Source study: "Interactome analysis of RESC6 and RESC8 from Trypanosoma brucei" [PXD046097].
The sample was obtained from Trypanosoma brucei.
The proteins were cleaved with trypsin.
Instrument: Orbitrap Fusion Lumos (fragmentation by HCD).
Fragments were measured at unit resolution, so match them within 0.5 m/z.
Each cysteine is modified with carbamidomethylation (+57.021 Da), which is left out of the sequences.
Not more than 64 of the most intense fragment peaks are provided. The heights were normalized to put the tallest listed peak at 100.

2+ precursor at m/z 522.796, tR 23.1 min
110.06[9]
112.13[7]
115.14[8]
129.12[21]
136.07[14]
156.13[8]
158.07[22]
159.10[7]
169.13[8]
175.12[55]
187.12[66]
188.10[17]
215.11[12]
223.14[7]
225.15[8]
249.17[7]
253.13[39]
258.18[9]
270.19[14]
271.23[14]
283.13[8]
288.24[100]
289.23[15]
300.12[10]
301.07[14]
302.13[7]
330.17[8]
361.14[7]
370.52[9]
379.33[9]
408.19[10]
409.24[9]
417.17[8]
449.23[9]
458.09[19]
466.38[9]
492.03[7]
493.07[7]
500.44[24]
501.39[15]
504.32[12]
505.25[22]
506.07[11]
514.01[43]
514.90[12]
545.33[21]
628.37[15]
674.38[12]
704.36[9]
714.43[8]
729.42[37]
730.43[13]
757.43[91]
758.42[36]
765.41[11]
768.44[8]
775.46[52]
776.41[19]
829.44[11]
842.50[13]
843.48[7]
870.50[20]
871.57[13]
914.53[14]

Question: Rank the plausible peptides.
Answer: LRTEQELR
Certainty: firm

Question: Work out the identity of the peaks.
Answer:
- 288.24: y2
- 757.43: b6
- 175.12: y1
- 775.46: y6
- 514.01: parent-H2O^2
- 253.13: b2-NH3
- 758.42: b6 iso1
- 500.44: b4
- 545.33: y4
- 870.50: b7
- 776.41: y6 iso1
- 628.37: b5
- 271.23: y2-NH3
- 914.53: y7-NH3
- 270.19: b2
- 842.50: a7
- 871.57: b7 iso1
- 674.38: y5
- 466.38: y7^2
- 379.33: b6^2 or y6-H2O^2
- 417.17: y3

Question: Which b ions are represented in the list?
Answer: b2, b4, b5, b6 and b7.

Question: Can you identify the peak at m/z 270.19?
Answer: m/z 270.19 is identified as b2, representing the first 2 residues (LR), charge 1+.